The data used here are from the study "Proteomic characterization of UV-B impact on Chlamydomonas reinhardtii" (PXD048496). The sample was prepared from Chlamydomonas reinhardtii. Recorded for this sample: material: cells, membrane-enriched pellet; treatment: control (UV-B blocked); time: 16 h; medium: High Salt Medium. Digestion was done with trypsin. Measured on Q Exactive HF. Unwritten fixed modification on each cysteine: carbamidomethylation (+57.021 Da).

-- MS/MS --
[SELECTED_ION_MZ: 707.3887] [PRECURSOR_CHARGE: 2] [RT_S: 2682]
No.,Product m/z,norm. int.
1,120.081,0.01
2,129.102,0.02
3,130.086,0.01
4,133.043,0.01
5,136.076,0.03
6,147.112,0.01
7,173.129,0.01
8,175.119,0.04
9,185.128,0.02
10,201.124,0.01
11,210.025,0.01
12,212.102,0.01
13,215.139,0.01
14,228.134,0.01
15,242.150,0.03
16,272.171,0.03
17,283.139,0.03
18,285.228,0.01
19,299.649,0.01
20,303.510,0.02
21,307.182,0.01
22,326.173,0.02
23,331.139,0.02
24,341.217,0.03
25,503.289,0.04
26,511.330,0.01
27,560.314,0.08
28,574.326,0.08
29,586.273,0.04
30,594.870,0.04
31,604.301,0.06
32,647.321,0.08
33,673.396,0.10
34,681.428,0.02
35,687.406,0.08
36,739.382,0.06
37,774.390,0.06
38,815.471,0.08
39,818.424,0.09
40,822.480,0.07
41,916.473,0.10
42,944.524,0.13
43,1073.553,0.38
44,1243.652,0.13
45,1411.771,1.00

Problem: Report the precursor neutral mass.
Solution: Evaluating 2 × (m/z − 1.00728) gives 1412.763 Da.

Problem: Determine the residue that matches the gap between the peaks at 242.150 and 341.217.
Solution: The step is 99.067; valine (V) has residue mass 99.068 and matches it.

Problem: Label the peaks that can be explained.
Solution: y(1) (175.119) | y(5) (503.289) | y(6) (574.326) | y(7) (687.406) | y(8) (815.471) | y(9) (944.524) | y(10) (1073.553) | y(12) (1243.652) | b(3) (242.150) | b(4) (341.217)

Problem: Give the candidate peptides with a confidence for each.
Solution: VAAVEEQLAGLTGR
Certainty: very high

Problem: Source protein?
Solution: Uncharacterized protein (CHLRE_05g242858v5, A0A2K3DSE3), residues 428 to 441.

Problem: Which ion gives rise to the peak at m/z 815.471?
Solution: The peak at m/z 815.471 comes from y(8), that is, the last 8 residues (QLAGLTGR), charge 1+.